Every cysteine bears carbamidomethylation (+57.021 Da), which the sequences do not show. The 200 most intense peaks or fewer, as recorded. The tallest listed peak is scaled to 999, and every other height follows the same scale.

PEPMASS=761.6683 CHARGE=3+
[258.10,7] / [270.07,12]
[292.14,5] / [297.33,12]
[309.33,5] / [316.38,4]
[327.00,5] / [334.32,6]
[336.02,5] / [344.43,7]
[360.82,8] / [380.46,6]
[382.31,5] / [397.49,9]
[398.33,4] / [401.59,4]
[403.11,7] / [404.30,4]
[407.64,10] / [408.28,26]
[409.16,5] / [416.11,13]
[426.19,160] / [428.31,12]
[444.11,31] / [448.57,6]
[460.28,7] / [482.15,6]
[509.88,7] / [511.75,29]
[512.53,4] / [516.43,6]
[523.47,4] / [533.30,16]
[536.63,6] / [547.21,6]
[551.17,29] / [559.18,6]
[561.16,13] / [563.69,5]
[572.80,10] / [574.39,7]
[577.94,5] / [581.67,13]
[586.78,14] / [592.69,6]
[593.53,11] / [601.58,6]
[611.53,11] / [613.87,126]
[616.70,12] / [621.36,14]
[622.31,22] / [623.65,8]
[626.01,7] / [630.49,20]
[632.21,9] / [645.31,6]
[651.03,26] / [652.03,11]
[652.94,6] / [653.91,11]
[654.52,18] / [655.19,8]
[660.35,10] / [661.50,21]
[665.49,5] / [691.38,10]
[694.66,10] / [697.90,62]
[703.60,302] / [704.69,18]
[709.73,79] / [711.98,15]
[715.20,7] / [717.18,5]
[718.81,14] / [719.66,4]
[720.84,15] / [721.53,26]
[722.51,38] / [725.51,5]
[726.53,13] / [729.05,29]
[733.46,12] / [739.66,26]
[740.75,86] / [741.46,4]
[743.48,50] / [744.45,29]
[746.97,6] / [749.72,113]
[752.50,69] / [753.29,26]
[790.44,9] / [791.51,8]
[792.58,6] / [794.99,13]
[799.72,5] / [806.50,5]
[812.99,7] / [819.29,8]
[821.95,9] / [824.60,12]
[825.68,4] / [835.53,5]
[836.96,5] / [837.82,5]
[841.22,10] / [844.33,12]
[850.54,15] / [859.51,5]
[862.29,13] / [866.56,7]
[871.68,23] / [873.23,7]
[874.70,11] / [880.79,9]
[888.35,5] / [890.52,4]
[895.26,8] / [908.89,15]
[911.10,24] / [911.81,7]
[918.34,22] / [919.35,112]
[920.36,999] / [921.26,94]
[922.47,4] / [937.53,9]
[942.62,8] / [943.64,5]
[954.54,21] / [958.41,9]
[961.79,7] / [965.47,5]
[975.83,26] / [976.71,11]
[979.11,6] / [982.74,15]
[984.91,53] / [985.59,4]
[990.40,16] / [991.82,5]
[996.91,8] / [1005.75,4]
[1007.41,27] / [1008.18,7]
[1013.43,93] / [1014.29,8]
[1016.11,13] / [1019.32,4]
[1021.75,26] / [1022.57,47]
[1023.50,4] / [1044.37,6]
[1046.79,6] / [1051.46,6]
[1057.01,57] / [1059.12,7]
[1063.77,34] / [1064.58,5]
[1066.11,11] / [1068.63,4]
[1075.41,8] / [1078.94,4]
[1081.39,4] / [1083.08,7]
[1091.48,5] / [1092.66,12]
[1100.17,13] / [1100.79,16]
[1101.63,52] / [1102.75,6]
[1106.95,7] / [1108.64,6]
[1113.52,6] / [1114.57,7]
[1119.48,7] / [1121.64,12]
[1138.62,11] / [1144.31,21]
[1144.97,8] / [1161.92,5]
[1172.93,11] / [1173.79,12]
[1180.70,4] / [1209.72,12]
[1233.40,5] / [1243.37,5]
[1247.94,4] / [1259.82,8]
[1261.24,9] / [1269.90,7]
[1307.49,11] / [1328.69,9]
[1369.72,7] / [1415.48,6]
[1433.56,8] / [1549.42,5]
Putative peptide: VGTGEPCCDWVGDEGAGHFVK[Label:13C(6)]
ID confidence: 99%
PTMs: a heavy SILAC label on K21; Formula: C91[13C]6H141N27O33S2; Error: +0.1 ppm; Share of listed intensity explained: 39%; Backbone bonds with an ion: 6 of 20; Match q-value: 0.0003; Taxon: Mus musculus; Precursor neutral mass: 2281.983 Da
Peak annotations: 721.53 = y7, 1022.57 = y10, 511.75 = y10 2+, 920.36 = y16 2+, 613.87 = y16 3+, 984.91 = y17 2+, 1013.43 = y18 2+, 709.73 = y19 3+, 444.11 = b5, 426.19 = b5-H2O, 622.31 = b11-H2O 2+, 1007.41 = b19-H2O 2+, 1057.01 = b20-H2O 2+, 1023.50 = y10 iso1

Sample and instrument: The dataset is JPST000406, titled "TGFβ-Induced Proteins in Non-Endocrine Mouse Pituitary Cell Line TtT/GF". The sample is from Mus musculus. The study asks which proteins are induced by TGFβ in the mouse pituitary cell line TtT/GF, which has folliculostellate and pericyte-like properties. SILAC was used: vehicle-treated cells in light medium were mixed with heavy-labelled cells treated with TGFβ or with the TGFβ receptor I inhibitor SB431542, in three experiments, with fractionated samples measured twice. Proteolytic enzyme: trypsin. Spectra were acquired on LTQ Orbitrap. The fragment scans are low resolution (about ±0.5 m/z).